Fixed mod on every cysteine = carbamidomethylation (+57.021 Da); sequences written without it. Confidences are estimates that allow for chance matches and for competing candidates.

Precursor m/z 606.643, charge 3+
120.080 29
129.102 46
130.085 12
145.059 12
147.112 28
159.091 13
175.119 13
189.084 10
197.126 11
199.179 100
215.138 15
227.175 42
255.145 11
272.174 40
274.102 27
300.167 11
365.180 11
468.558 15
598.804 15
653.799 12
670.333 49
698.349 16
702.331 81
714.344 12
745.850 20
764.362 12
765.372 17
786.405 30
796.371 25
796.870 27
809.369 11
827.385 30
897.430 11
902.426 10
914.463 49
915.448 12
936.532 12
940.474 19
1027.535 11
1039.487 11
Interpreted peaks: 147.112 = y1+, 365.180 = y3+, 765.372 = y7+, 902.426 = y8+, 653.799 = y12++, 702.331 = y13++, 745.850 = y14++, 796.371 = y15++, 227.175 = b2+, 129.102 = y1-H2O+, 130.085 = y1-NH3+, 670.333 = y13-CH4SO++, 827.385 = b16-H2O++, 199.179 = a2+, 189.084 = internal-TS, 197.126 = internal-LT-H2O, 215.138 = internal-LT, 120.080 = imm. F, 796.870 = y15++ isotope
Candidate: ILTSPGFAEHGETLAM[Oxidation]K
Match confidence: 0.99
Next best: none
Formula: C80H128N20O26S | Explained intensity: 61% | Backbone bonds with an ion: 8 of 16 | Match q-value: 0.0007 | Source protein: N-alpha-acetyltransferase 16, NatA auxiliary subunit (hpo-29, Q8WTL6) | Protein positions: 43-59

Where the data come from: The sample material stems from Caenorhabditis elegans. Protease used: trypsin. Setup: Orbitrap Exploris 480, HCD.